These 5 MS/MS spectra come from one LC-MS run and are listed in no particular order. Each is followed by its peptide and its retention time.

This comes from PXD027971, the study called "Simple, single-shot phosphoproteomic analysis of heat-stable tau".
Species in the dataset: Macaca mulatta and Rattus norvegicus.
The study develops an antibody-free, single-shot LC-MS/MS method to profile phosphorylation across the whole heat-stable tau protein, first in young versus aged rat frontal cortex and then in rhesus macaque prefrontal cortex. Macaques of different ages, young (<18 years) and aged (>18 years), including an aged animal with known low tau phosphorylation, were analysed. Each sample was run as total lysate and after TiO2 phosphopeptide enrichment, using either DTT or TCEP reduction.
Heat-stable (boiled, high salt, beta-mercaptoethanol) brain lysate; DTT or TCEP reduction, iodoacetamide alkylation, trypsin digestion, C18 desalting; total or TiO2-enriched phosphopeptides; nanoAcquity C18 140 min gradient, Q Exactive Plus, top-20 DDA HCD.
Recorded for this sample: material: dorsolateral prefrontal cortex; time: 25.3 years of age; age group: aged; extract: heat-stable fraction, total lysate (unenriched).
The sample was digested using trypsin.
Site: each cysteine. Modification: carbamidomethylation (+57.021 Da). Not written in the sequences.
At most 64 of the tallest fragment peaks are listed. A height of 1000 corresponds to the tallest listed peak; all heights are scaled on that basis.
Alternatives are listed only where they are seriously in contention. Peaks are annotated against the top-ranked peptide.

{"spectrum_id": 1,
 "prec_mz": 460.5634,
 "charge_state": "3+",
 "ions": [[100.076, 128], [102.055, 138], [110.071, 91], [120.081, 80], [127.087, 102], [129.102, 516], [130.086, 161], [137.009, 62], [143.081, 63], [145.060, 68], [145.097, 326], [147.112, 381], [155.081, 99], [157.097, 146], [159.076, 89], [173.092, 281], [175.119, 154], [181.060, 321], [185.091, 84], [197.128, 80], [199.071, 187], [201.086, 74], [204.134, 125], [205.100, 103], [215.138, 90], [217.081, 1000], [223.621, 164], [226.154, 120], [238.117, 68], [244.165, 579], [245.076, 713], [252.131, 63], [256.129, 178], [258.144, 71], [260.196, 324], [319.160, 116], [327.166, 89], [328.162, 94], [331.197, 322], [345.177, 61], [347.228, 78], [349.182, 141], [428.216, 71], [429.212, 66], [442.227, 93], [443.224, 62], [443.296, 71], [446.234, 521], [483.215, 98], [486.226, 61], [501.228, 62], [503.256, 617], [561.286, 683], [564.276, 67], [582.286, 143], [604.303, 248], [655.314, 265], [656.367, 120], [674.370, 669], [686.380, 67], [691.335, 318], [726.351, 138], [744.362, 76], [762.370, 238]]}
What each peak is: a2 (145.10) | b2-H2O (155.08) | b2 (173.09) | y1 (175.12) | y4²⁺ (223.62) | y5²⁺ (252.13) | b3-H2O (256.13) | internal SVA (258.14) | b4-H2O (327.17) | b4 (345.18) | y3 (349.18) | y4-NH3 (429.21) | y4 (446.23) | y5-NH3 (486.23) | b6-H2O (501.23) | y5 (503.26) | y6 (604.30) | y7 (691.34) | y8-H2O (744.36) | y8 (762.37)
Proposed peptide: ATTASSVASTGPSSR (99%)
Recorded at 33.8 min

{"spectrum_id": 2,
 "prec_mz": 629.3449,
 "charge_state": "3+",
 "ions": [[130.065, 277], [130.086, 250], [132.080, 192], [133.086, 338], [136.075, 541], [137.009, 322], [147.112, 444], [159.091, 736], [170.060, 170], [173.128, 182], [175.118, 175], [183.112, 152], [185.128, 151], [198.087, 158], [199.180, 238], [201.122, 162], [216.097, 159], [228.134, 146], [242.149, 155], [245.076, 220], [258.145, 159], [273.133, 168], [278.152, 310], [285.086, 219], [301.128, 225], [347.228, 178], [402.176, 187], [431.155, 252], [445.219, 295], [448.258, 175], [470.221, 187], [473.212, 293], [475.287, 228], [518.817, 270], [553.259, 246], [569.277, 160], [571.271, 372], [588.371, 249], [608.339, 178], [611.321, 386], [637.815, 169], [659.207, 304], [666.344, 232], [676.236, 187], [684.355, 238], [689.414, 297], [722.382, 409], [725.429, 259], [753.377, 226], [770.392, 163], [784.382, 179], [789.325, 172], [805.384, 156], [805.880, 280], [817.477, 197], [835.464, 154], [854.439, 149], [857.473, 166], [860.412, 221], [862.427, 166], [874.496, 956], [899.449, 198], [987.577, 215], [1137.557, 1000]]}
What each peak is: y1-NH3 (130.09) | y1 (147.11) | a3 (242.15) | y3 (347.23) | b5 (470.22) | y4 (475.29) | b6-H2O (553.26) | b6 (571.27) | y5 (588.37) | b7-H2O (666.34) | b7 (684.36) | y6 (689.41) | b8-H2O (753.38) | y7 (817.48) | y16-H2O²⁺ (835.46) | y8-NH3 (857.47) | y8 (874.50) | b9 (899.45) | y9 (987.58)
Proposed peptide: TPAAETLSQLGQTLQSLK (99%)
Probably co-isolated: WDEMNILATYHPADKDYGLMK, charge 4, m/z 628.55; its peaks: y2 (278.15) | b3 (431.16) | y4 (448.26) | y5 (611.32) | b5 (676.24) | b6 (789.33) | y7 (854.44) | y10 (1137.56)
Recorded at 155.6 min

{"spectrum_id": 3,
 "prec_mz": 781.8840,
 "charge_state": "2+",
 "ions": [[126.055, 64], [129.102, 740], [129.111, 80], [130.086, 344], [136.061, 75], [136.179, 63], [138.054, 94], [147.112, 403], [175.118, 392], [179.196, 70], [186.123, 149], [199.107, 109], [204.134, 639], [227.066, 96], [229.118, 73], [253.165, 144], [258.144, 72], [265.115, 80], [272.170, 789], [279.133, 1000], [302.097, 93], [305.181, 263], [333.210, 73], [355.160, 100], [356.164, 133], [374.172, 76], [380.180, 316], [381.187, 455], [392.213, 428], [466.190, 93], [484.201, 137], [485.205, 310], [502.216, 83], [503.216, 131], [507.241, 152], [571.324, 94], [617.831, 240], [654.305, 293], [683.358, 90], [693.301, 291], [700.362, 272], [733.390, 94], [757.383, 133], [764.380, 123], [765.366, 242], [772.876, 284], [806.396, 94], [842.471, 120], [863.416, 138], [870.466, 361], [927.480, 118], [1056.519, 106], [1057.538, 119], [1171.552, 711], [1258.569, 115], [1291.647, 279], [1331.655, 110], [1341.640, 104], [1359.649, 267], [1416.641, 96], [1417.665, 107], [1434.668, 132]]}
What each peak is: y1-H2O (129.10) | y1-NH3 (130.09) | y1 (147.11) | y2-H2O (186.12) | y2 (204.13) | b2-NH3 (253.17) | internal GED (302.10) | y3 (305.18) | y4 (392.21) | y5 (507.24) | b5 (571.32) | y7 (693.30) | b6 (700.36) | b7 (757.38) | prec-H2O²⁺ (772.88) | y8 (806.40) | a8 (842.47) | y9 (863.42) | b8 (870.47) | b9 (927.48) | b10 (1056.52) | b11 (1171.55) | b12 (1258.57) | b13-H2O (1341.64) | b13 (1359.65) | b14 (1416.64)
Proposed peptide: LRETAEGLGEDSTGK (99%)
Recorded at 51.9 min

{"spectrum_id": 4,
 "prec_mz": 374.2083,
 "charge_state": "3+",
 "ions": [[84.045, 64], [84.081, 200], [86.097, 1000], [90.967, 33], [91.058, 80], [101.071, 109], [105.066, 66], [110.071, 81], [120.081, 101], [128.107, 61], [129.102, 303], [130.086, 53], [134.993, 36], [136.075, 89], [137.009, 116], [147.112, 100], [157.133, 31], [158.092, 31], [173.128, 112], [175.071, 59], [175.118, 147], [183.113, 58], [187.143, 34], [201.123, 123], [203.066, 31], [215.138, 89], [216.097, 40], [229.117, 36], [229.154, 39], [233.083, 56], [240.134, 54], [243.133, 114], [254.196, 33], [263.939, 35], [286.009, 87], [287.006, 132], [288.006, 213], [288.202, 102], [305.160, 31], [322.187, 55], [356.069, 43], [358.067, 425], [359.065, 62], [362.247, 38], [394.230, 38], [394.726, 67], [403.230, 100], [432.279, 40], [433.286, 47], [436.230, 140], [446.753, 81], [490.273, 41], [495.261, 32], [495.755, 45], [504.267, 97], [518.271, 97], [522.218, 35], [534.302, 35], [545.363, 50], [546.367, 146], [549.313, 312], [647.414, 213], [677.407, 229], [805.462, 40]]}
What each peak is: immonium Q-NH3 (84.05) | immonium K-NH3 (84.08) | immonium L/I (86.10) | immonium Q (101.07) | immonium F (120.08) | y1-NH3 (158.09) | y1 (175.12) | a2 (201.12) | b2 (229.12) | y2-NH3 (305.16) | y2 (322.19) | y6-NH3²⁺ (394.73) | y3 (436.23) | y7²⁺ (446.75) | y8-H2O²⁺ (495.26) | y8-NH3²⁺ (495.76) | y8²⁺ (504.27) | y4 (549.31) | y5 (677.41) | y6 (805.46)
Proposed peptide: IDSQKLNFR (99%)
Recorded at 65.7 min

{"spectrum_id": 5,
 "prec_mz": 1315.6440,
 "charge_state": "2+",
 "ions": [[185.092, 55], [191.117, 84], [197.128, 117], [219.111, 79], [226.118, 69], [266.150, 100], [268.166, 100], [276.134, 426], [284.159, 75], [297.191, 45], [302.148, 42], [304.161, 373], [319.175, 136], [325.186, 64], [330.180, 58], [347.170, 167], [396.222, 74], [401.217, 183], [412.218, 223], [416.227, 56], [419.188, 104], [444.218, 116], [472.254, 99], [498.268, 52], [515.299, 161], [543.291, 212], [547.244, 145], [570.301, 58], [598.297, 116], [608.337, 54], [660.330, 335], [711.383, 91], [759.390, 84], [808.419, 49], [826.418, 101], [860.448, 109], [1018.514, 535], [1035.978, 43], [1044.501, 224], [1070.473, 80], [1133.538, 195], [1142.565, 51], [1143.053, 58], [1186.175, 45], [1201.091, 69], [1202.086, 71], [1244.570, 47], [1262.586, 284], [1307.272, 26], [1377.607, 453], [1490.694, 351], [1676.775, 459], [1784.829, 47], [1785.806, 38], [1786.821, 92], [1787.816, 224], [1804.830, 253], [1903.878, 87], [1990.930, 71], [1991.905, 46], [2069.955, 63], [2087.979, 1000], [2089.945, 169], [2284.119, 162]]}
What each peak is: internal PS (185.09) | a2 (191.12) | internal PV (197.13) | b2 (219.11) | internal GAP (226.12) | internal VPS-H2O (266.15) | internal APV (268.17) | b3 (276.13) | internal VPS (284.16) | y2 (304.16) | a4 (319.18) | internal GAPV (325.19) | b4 (347.17) | internal PSVQ (412.22) | a5 (416.23) | y3 (419.19) | b5 (444.22) | a6 (515.30) | b6 (543.29) | y4 (547.24) | internal PSVQW (598.30) | internal PVPSVQ (608.34) | y5 (660.33) | internal PSVQWL (711.38) | y6 (759.39) | y7 (860.45) | y9 (1018.51) | y18-NH3²⁺ (1035.98) | y18²⁺ (1044.50) | y10 (1133.54) | y20²⁺ (1142.57) | y11-H2O (1244.57) | y11 (1262.59) | y12 (1377.61) | y13 (1490.69) | y14 (1676.78) | y15-H2O (1786.82) | y15-NH3 (1787.82) | y15 (1804.83) | y16 (1903.88) | y17 (1990.93) | y18-H2O (2069.96) | y18 (2087.98) | y20 (2284.12)
Proposed peptide: AFGAPVPSVQWLDEDGTTVLQDER (99%)
Recorded at 154.8 min